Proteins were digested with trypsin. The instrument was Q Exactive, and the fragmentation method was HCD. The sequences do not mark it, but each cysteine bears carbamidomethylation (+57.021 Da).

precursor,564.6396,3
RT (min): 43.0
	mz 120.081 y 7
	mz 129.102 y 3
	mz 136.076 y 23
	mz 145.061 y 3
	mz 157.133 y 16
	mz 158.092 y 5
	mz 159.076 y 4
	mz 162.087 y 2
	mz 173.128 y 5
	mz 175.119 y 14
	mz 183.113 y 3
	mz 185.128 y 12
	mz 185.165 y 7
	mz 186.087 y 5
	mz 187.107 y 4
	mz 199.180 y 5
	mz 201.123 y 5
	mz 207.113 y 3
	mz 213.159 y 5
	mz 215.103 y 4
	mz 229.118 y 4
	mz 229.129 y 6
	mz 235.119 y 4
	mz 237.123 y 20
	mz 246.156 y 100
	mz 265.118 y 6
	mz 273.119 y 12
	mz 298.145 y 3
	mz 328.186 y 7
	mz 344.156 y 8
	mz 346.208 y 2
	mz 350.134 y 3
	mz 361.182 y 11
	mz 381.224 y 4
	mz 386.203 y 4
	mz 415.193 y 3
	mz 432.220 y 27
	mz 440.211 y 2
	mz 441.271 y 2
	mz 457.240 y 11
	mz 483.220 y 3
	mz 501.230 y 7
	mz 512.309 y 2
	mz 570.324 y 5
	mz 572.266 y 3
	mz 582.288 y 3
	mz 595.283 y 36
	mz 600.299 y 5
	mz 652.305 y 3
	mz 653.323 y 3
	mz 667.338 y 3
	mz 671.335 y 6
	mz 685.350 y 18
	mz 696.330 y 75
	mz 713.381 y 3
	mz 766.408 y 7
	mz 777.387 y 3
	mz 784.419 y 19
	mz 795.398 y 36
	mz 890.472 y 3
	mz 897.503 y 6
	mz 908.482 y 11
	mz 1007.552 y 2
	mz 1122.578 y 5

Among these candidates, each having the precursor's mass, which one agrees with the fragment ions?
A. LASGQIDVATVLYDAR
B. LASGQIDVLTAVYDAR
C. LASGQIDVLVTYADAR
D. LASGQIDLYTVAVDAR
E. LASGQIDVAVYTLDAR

The answer is LASGQIDVLVTYADAR, option C. b and y ions that find a matching peak: 11 for A, 13 for B, 17 for C, 9 for D and 11 for E.

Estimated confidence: 99%
Marked peaks: 136.076 imm Y | 145.061 internal-SG | 157.133 a2 | 158.092 y1-NH3 | 159.076 internal-AS | 173.128 internal-VT-CO | 175.119 y1 | 183.113 internal-VT-H2O | 185.128 b2 | 185.165 internal-VL-CO | 186.087 internal-GQ | 187.107 internal-DV-CO | 201.123 internal-VT | 213.159 internal-VL | 215.103 internal-DV | 229.118 internal-ID | 229.129 y2-NH3 | 237.123 internal-TY-CO | 246.156 y2 | 265.118 internal-TY | 273.119 internal-SGQ | 298.145 y5 2+ | 328.186 internal-IDV | 344.156 y3-NH3 | 350.134 internal-YAD | 361.182 y3 | 386.203 internal-SGQI | 415.193 y4-NH3 | 432.220 y4 | 440.211 b5-NH3 | 441.271 internal-IDVL | 457.240 b5 | 570.324 b6 | 595.283 y5 | 667.338 b7-H2O | 685.350 b7 | 696.330 y6 | 766.408 b8-H2O | 777.387 y7-H2O | 784.419 b8 | 795.398 y7 | 890.472 y8-H2O | 897.503 b9 | 908.482 y8 | 1007.552 y9 | 1122.578 y10